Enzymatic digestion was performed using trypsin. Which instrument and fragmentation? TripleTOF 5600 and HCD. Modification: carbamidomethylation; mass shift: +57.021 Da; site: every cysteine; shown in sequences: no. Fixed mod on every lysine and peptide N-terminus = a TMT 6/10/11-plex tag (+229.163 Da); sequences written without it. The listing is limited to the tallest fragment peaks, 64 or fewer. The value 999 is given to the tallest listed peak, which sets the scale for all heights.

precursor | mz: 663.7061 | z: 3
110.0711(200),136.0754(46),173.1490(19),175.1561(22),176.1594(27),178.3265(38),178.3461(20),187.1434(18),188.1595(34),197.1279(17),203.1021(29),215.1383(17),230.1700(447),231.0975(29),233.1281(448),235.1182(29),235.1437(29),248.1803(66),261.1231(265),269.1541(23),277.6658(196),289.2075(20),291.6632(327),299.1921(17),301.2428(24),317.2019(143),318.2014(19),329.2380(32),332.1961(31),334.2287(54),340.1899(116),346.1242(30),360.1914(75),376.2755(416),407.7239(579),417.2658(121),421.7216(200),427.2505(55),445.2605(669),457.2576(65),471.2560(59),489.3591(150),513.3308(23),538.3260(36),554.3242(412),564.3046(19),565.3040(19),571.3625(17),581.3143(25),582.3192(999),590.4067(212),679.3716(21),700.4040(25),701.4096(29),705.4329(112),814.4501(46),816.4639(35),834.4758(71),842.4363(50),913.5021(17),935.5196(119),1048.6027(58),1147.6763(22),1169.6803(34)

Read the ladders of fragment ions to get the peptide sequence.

In neutral form, the 3+ precursor at m/z 663.7061 has a mass of 1988.096 Da.

For the y series, read from the C-terminus and start from water plus a proton (19.018):
y1 376.2755: +357.2577 = K(+229.16)
y2 489.3591: +113.0836 = L/I
y3 590.4067: +101.0476 = T
y4 705.4329: +115.0262 = D
y5 834.4758: +129.0429 = E
y6 935.5196: +101.0438 = T
y7 1048.6027: +113.0831 = L/I
y8 1147.6763: +99.0736 = V
The last y ion falls 841.43 short of MH+, which corresponds to an open gap

b series from the N-terminal end, starting value H+ (1.007):
b1 317.2019: +316.1946 = S with the terminal +229.16
b2 445.2605: +128.0586 = Q
b3 582.3192: +137.0587 = H
b4 679.3716: +97.0524 = P
b5 842.4363: +163.0647 = Y

The assignment is SQHPYVLTEDTLK, and calculation gives its mass as 1988.098 Da. The masses do not tell L from I, so that choice is not read from the ladders.

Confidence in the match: 0.99
Labelled peaks: 110.0711 immonium H, 136.0754 immonium Y, 187.1434 int LT-CO, 197.1279 int LT-H2O, 203.1021 int TE-CO, 215.1383 int LT, 230.1700 whole tag, 231.0975 int TE, 233.1281 int PY-CO, 235.1182 int HP, 261.1231 int PY, 289.2075 a1, 291.6632 b3^2+, 317.2019 b1, 340.1899 b4^2+, 346.1242 int TED, 360.1914 int PYV, 376.2755 y1, 417.2658 a2, 421.7216 b5^2+, 427.2505 b2-H2O, 445.2605 b2, 471.2560 b6^2+, 489.3591 y2, 554.3242 a3, 564.3046 b3-H2O, 582.3192 b3, 590.4067 y3, 679.3716 b4, 705.4329 y4, 816.4639 y5-H2O, 834.4758 y5, 842.4363 b5, 935.5196 y6, 1048.6027 y7, 1147.6763 y8